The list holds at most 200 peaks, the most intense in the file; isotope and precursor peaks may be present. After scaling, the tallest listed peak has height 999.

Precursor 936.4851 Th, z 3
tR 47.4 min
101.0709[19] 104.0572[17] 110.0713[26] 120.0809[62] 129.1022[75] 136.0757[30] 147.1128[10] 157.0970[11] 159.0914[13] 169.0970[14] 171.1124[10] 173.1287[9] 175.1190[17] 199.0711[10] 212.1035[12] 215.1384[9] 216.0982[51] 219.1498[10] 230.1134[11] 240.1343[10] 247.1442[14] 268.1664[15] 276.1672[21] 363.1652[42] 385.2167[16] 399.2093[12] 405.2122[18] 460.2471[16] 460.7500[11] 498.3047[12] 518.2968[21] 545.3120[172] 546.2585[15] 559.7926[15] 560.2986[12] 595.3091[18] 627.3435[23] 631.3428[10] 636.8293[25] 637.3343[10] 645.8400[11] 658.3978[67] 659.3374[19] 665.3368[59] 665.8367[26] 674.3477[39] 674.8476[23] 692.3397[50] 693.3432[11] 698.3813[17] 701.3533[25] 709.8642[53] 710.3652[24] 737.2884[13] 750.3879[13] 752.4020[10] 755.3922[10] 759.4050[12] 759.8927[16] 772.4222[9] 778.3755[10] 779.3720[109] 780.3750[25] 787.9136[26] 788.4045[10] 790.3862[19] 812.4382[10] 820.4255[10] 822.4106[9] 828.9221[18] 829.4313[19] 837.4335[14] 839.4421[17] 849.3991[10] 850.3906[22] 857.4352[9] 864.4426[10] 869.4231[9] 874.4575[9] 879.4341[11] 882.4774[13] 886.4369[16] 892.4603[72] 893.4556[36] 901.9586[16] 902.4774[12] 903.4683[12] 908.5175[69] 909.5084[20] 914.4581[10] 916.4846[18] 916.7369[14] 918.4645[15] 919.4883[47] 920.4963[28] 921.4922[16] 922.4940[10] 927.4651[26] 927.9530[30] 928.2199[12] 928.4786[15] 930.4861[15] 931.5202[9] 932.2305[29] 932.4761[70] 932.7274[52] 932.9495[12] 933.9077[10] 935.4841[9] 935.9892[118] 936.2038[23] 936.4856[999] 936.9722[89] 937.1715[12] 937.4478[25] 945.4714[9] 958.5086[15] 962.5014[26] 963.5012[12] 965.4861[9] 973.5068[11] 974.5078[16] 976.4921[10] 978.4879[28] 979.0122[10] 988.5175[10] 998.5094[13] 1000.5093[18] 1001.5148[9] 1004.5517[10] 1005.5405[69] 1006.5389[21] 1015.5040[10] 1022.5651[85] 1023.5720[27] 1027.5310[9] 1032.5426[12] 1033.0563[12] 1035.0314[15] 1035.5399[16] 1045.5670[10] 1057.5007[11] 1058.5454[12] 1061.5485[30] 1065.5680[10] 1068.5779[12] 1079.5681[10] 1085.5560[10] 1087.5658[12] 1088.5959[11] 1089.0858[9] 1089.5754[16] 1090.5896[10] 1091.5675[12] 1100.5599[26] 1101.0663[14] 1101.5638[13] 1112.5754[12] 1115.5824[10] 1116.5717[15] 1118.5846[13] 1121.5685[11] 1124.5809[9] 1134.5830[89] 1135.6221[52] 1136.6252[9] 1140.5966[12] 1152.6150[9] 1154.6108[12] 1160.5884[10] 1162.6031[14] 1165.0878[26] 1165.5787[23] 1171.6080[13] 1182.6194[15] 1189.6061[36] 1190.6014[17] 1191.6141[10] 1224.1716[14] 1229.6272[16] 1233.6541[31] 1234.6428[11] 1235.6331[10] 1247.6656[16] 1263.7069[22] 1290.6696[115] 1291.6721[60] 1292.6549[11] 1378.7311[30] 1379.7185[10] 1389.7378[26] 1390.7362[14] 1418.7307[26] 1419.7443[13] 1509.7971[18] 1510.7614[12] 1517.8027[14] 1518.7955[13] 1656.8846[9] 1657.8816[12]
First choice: MNQAPHVAIVGATGAVGVEILSC(pam)LETR
Probability: 90%
Not ruled out: n/a
PTMs: propionamide on C23
Precursor error: -4.8 ppm
Share of listed intensity explained: 52%
Backbone bonds with an ion: 20 of 26
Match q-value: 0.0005
Protein's organism: Akkermansia muciniphila
Stretches of unproven order: M1-V7
Assigned peaks: 101.0709 [immonium Q] | 110.0713 [immonium H] | 129.1022 [int VG-CO] | 157.0970 [int VG] | 169.0970 [int AP] | 171.1124 [int VA] | 175.1190 [y1] | 212.1035 [int GAT-H2O] | 230.1134 [int GAT] | 276.1672 [y2] | 405.2122 [y3] | 518.2968 [y4] | 559.7926 [b11 2+] | 560.2986 [b11 2+ isotope] | 595.3091 [b12 2+] | 636.8293 [b13-H2O 2+] | 637.3343 [b13-H2O 2+ isotope] | 645.8400 [b13 2+] | 665.3368 [b14-H2O 2+] | 665.8367 [b14-H2O 2+ isotope] | 674.3477 [b14 2+] | 674.8476 [b14 2+ isotope] | 692.3397 [y5] | 693.3432 [y5 isotope] | 701.3533 [b15-NH3 2+] | 709.8642 [b15 2+] | 710.3652 [b15 2+ isotope] | 750.3879 [b16-H2O 2+] | 759.4050 [b16 2+] | 778.3755 [b7] | 779.3720 [y6] | 780.3750 [y6 isotope] | 787.9136 [b17 2+] | 828.9221 [b18-NH3 2+] | 829.4313 [b18-NH3 2+ isotope] | 837.4335 [b18 2+] | 849.3991 [b8] | 874.4575 [y7-H2O] | 892.4603 [y7] | 893.4556 [y7 isotope] | 901.9586 [b19 2+] | 930.4861 [prec-H2O 3+] | 936.4856 [prec 3+] | 945.4714 [b9-NH3] | 958.5086 [b20 2+] | 962.5014 [b9] | 963.5012 [b9 isotope] | 988.5175 [y8-NH3] | 1005.5405 [y8] | 1006.5389 [y8 isotope] | 1061.5485 [b10] | 1090.5896 [a11] | 1100.5599 [b11-H2O] | 1101.5638 [b11-H2O isotope] | 1116.5717 [y9-H2O] | 1118.5846 [b11] | 1134.5830 [y9] | 1171.6080 [b12-H2O] | 1189.6061 [b12] | 1190.6014 [b12 isotope] | 1191.6141 [b12 2nd isotope] | 1233.6541 [y10] | 1290.6696 [b13] | 1291.6721 [b13 isotope] | 1389.7378 [y12] | 1390.7362 [a15] | 1418.7307 [b15] | 1419.7443 [b15 isotope] | 1517.8027 [b16] | 1518.7955 [b16 isotope] | 1656.8846 [b18-NH3] | 1657.8816 [b18-NH3 isotope]

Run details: The sample comes from Akkermansia muciniphila ATCC BAA-835. Sample conditions: strain: MucT (ATCC BAA-835); material: cells; medium: basal medium; treatment: vehicle control; time: 12 h. The protease here was trypsin. Spectra from Orbitrap Exploris 480, fragmentation method HCD.